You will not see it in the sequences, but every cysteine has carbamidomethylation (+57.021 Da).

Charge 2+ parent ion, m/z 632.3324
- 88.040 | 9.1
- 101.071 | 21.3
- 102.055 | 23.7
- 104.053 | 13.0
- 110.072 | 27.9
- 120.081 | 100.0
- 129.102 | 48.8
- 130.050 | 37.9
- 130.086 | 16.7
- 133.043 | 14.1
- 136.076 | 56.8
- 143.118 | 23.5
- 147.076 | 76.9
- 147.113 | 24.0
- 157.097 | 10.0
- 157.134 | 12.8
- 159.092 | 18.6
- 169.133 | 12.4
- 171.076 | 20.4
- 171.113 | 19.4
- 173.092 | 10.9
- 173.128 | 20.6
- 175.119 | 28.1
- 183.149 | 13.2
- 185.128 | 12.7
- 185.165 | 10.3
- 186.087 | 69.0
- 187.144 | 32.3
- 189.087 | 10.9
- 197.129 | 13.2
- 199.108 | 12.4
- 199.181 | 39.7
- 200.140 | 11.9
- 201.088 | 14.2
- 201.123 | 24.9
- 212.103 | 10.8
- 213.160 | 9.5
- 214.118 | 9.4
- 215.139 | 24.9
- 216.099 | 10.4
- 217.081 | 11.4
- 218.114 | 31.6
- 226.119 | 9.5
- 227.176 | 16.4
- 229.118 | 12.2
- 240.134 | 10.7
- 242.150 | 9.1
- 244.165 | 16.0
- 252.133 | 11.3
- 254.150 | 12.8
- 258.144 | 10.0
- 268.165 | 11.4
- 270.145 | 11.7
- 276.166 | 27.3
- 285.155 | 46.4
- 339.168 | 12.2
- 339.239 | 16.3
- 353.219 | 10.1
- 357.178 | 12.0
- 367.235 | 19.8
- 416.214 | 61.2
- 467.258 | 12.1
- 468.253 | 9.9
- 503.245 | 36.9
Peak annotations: 147.076 [y1] | 218.114 [y2] | 416.214 [y4] | 503.245 [y5] | 186.087 [b2] | 285.155 [b3] | 130.050 [y1-NH3] | 201.088 [y2-NH3] | 467.258 [b5-H2O] | 252.133 [int(PTA-H2O)] | 270.145 [int(PTA)] | 357.178 [int(SPTA)] | 101.071 [Imm-Q] | 136.076 [Imm-Y]
Ranking:
  ANVLSLYSPTAQ (very high)
Calculated mass: 1262.6507 Da
Precursor error: -0.3 ppm
Cleavages seen: 6 of 11
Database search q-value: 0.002
Observed mass: 1262.650 Da
Specificity: one end was not made by the enzyme
Residues the ladder does not order: A1-N2, L4-Y7, P9-T10

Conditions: Species of origin: Giardia lamblia ATCC 50803. The protein sample was treated with trypsin for digestion. Spectra were acquired by HCD fragmentation; the instrument was Q Exactive Plus.